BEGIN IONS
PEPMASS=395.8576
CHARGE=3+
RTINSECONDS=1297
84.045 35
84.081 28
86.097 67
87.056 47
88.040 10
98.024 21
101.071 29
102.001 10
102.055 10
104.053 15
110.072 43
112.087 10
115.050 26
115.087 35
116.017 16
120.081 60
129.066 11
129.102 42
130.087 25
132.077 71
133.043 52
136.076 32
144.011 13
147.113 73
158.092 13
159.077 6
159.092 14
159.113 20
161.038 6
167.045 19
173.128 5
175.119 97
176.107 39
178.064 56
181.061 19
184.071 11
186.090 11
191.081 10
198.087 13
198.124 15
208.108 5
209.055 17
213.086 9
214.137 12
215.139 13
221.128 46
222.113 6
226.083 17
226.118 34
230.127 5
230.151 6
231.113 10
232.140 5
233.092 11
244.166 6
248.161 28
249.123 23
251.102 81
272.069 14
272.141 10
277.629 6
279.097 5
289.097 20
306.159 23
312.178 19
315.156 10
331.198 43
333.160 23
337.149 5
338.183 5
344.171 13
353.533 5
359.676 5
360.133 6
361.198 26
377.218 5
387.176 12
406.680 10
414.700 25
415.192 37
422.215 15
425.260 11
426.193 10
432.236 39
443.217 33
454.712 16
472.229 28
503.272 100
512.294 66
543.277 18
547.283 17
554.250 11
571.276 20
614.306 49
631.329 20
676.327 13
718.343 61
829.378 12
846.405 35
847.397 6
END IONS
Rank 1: NQPQFQHMR, probability 0.99
Theoretical neutral mass: 1184.5509 Da | Error: +0.1 ppm | Matched intensity: 28% | Bonds covered: 7 of 8 | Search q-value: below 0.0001
Fragment annotation:
y1: 175.119
y2: 306.159
y3: 443.217
y3 2+: 222.113
y4: 571.276
y5: 718.343
y5 2+: 359.676
y6: 846.405
y7 2+: 472.229
y7 3+: 315.156
y1-NH3: 158.092
y3-NH3: 426.193
y4-NH3: 554.250
y4-NH3 2+: 277.629
y6-NH3: 829.378
y6-NH3 2+: 415.192
b2-NH3: 226.083
a1: 87.056
imm(Q-NH3): 84.045
imm(Q): 101.071
imm(M): 104.053
imm(H): 110.072
imm(R-NH3): 112.087
imm(F): 120.081

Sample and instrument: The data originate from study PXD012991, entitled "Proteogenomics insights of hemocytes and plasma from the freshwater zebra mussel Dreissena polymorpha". Organism: Dreissena polymorpha. Protease used: trypsin. Measurements were performed with Q Exactive as the instrument.